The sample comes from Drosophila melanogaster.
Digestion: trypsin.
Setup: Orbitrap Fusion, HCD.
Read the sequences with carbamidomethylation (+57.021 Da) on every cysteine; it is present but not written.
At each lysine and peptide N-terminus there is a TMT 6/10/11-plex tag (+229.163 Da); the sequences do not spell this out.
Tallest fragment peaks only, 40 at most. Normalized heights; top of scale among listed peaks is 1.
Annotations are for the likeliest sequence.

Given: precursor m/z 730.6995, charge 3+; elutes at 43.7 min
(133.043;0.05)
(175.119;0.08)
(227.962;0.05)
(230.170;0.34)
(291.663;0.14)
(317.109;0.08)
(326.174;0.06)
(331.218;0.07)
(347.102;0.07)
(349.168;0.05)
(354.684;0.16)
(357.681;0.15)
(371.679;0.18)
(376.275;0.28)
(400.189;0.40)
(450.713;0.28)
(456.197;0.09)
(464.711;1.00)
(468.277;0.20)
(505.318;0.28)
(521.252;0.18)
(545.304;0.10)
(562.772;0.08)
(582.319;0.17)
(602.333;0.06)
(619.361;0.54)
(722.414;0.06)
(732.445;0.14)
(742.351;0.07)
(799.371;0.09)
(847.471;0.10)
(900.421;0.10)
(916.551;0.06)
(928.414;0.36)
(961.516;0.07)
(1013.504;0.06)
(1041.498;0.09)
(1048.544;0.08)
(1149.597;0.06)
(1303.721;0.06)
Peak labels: y1 at 376.275 | y2 at 505.318 | y3 at 619.361 | y4 at 732.445 | y5 at 847.471 | y6 at 961.516 | y7 at 1048.544 | y8 at 1149.597 | b1 at 331.218 | b2 at 468.277 | b3 at 582.319 | b3^2 at 291.663 | b4 at 742.351 | b4^2 at 371.679 | b5 at 799.371 | b5^2 at 400.189 | b6 at 928.414 | b6^2 at 464.711 | b7 at 1041.498 | b7^2 at 521.252 | y3-NH3 at 602.333 | b6-NH3^2 at 456.197 | b8-H2O^2 at 562.772 | a6 at 900.421 | a7 at 1013.504 | internal-SND at 317.109 | internal-CGE at 347.102 | immonium C(cam) at 133.043 | cleaved tag at 230.170
Likeliest peptide: THNCGELTSNDINEK (99%)
PTMs: only the fixed ones; Theoretical neutral mass: 2189.0788 Da; Precursor error: -1.0 ppm; Backbone bonds with an ion: 14 of 14; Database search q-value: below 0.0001; Protein: Aspartyl-tRNA synthetase, mitochondrial, isoform D (AspRS-m, M9PDL2); Location: 463-477; Protein's organism: Drosophila melanogaster; Precursor neutral mass: 2189.077 Da; Residues whose order the peaks leave open: none